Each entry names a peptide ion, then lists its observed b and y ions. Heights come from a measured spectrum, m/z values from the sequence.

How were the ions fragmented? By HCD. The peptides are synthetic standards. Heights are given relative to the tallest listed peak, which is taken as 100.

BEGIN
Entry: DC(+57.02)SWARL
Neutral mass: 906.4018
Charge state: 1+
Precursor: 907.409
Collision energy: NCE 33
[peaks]
m/z 276.0649 I 14 = b2; m/z 288.2030 I 4 = y2
m/z 359.2401 I 6 = y3; m/z 363.0969 I 25 = b3
m/z 545.3195 I 5 = y4; m/z 549.1762 I 5 = b4
m/z 620.2133 I 7 = b5; m/z 632.3515 I 6 = y5
m/z 776.3145 I 15 = b6; m/z 792.3821 I 100 = y6
END

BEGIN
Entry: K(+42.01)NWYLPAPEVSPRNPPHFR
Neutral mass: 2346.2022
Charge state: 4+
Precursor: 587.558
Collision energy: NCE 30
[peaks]
m/z 175.1190 I 2 = y1; m/z 285.1557 I 8 = b2
m/z 471.2350 I 10 = b3; m/z 478.2530 I 44 = y12^3+
m/z 510.7780 I 3 = y8^2+; m/z 534.2830 I 9 = y14^3+
m/z 554.2939 I 4 = y9^2+; m/z 571.9777 I 2 = y15^3+
m/z 603.8282 I 16 = y10^2+; m/z 634.2984 I 12 = b4
m/z 653.3518 I 2 = y5; m/z 668.3495 I 10 = y11^2+
m/z 716.8759 I 100 = y12^2+; m/z 747.3824 I 16 = b5
m/z 752.3944 I 15 = y13^2+; m/z 767.3947 I 2 = y6
m/z 800.9208 I 64 = y14^2+; m/z 857.4628 I 4 = y15^2+
m/z 938.9945 I 2 = y16^2+
END

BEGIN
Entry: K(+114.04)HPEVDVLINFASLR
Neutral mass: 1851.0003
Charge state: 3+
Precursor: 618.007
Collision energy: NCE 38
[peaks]
m/z 175.1190 I 16 = y1; m/z 288.2030 I 2 = y2
m/z 375.2350 I 13 = y3; m/z 380.2041 I 41 = b2
m/z 410.7010 I 8 = b6^2+; m/z 446.2722 I 26 = y4
m/z 460.2352 I 5 = b7^2+; m/z 516.7773 I 2 = b8^2+
m/z 593.3406 I 33 = y5; m/z 606.2994 I 5 = b4
m/z 705.3679 I 7 = b5; m/z 707.3835 I 100 = y6
m/z 919.4632 I 52 = b7; m/z 933.5516 I 12 = y8
m/z 1032.5472 I 35 = b8; m/z 1145.6313 I 3 = b9
m/z 1147.6470 I 1 = y10
END

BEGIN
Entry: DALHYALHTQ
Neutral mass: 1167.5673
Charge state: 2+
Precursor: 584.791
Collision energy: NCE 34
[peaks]
m/z 147.0764 I 42 = y1; m/z 187.0713 I 37 = b2
m/z 248.1241 I 100 = y2; m/z 300.1554 I 7 = b3
m/z 336.1610 I 1 = b6^2+; m/z 385.1830 I 56 = y3
m/z 435.2169 I 100 = y7^2+; m/z 437.2143 I 72 = b4
m/z 461.2325 I 52 = b8^2+; m/z 491.7589 I 19 = y8^2+
m/z 498.2671 I 17 = y4; m/z 511.7563 I 32 = b9^2+
m/z 527.2775 I 10 = y9^2+; m/z 569.3042 I 38 = y5
m/z 600.2776 I 36 = b5; m/z 671.3148 I 77 = b6
m/z 732.3675 I 69 = y6; m/z 784.3988 I 83 = b7
m/z 869.4265 I 42 = y7; m/z 921.4577 I 15 = b8
m/z 982.5105 I 3 = y8; m/z 1022.5054 I 3 = b9
END

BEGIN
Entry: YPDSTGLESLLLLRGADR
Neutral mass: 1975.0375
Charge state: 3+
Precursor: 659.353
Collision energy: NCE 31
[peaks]
m/z 175.1190 I 13 = y1; m/z 261.1234 I 8 = b2
m/z 376.1503 I 6 = b3; m/z 457.2825 I 2 = y8^2+
m/z 463.1823 I 3 = b4; m/z 513.8246 I 2 = y9^2+
m/z 557.3406 I 10 = y10^2+; m/z 621.8619 I 18 = y11^2+
m/z 678.4039 I 10 = y12^2+; m/z 706.9146 I 47 = y13^2+
m/z 757.4385 I 34 = y14^2+; m/z 800.9545 I 67 = y15^2+
m/z 808.4381 I 2 = b15^2+; m/z 858.4680 I 100 = y16^2+
m/z 901.4702 I 2 = b17^2+; m/z 906.9943 I 39 = y17^2+
END

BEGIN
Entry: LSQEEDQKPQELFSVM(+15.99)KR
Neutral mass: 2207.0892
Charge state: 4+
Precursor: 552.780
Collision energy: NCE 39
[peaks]
m/z 175.1190 I 77 = y1; m/z 201.1234 I 43 = b2
m/z 225.6283 I 3 = y3^2+; m/z 275.1625 I 6 = y4^2+
m/z 303.2139 I 23 = y2; m/z 318.6785 I 19 = y5^2+
m/z 329.1819 I 6 = b3; m/z 392.2127 I 24 = y6^2+
m/z 417.5569 I 4 = y10^3+; m/z 448.7548 I 8 = y7^2+
m/z 450.2493 I 38 = y3; m/z 458.2245 I 6 = b4
m/z 460.2552 I 4 = y11^3+; m/z 513.2761 I 7 = y8^2+
m/z 541.2838 I 3 = y13^3+; m/z 549.3177 I 29 = y4
m/z 577.3054 I 7 = y9^2+; m/z 625.8317 I 68 = y10^2+
m/z 636.3497 I 100 = y5; m/z 689.8792 I 29 = y11^2+
m/z 753.9085 I 7 = y12^2+; m/z 783.4182 I 96 = y6
m/z 811.4219 I 12 = y13^2+; m/z 875.9432 I 7 = y14^2+
m/z 896.5023 I 29 = y7; m/z 940.4645 I 10 = y15^2+
m/z 958.4476 I 2 = b8; m/z 1025.5448 I 21 = y8
m/z 1153.6034 I 9 = y9; m/z 1250.6561 I 60 = y10
END

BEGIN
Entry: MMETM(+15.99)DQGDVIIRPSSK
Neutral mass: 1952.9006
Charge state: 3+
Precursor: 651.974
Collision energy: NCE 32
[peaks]
m/z 147.1128 I 39 = y1; m/z 234.1448 I 12 = y2
m/z 263.0883 I 70 = b2; m/z 392.1308 I 40 = b3
m/z 418.2296 I 52 = y4; m/z 450.2873 I 36 = y8^2+
m/z 493.1785 I 7 = b4; m/z 536.3115 I 31 = y10^2+
m/z 574.3307 I 81 = y5; m/z 600.3408 I 37 = y11^2+
m/z 657.8542 I 54 = y12^2+; m/z 687.4148 I 98 = y6
m/z 731.3719 I 57 = y13^2+; m/z 781.8958 I 96 = y14^2+
m/z 800.4988 I 82 = y7; m/z 846.4171 I 90 = y15^2+
m/z 899.5673 I 57 = y8; m/z 911.9373 I 51 = y16^2+
m/z 1014.5942 I 22 = y9; m/z 1071.6157 I 100 = y10
m/z 1199.6743 I 28 = y11; m/z 1314.7012 I 36 = y12
END

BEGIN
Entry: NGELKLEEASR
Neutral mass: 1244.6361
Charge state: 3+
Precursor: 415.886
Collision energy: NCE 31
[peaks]
m/z 167.0977 I 3 = y3^2+; m/z 172.0717 I 8 = b2
m/z 175.1190 I 20 = y1; m/z 262.1510 I 27 = y2
m/z 301.1143 I 6 = b3; m/z 333.1881 I 54 = y3
m/z 352.6823 I 1 = y6^2+; m/z 416.7298 I 40 = y7^2+
m/z 462.2307 I 59 = y4; m/z 473.2718 I 23 = y8^2+
m/z 537.7931 I 2 = y9^2+; m/z 566.3038 I 16 = y10^2+
m/z 591.2733 I 65 = y5; m/z 704.3574 I 100 = y6
m/z 832.4523 I 16 = y7; m/z 945.5364 I 2 = y8
END

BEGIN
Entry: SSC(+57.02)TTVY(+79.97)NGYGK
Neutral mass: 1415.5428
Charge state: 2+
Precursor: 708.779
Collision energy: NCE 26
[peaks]
m/z 147.1128 I 3 = y1; m/z 175.0713 I 10 = b2
m/z 204.1343 I 15 = y2; m/z 335.1020 I 14 = b3
m/z 367.1976 I 4 = y3; m/z 424.2191 I 4 = y4
m/z 436.1497 I 8 = b4; m/z 537.1973 I 3 = b5
m/z 538.2620 I 15 = y5; m/z 621.7466 I 73 = y10^2+
m/z 636.2657 I 3 = b6; m/z 665.2627 I 3 = y11^2+
m/z 781.2916 I 94 = y6; m/z 880.3600 I 63 = y7
m/z 981.4077 I 100 = y8; m/z 1082.4554 I 80 = y9
m/z 1242.4861 I 8 = y10
END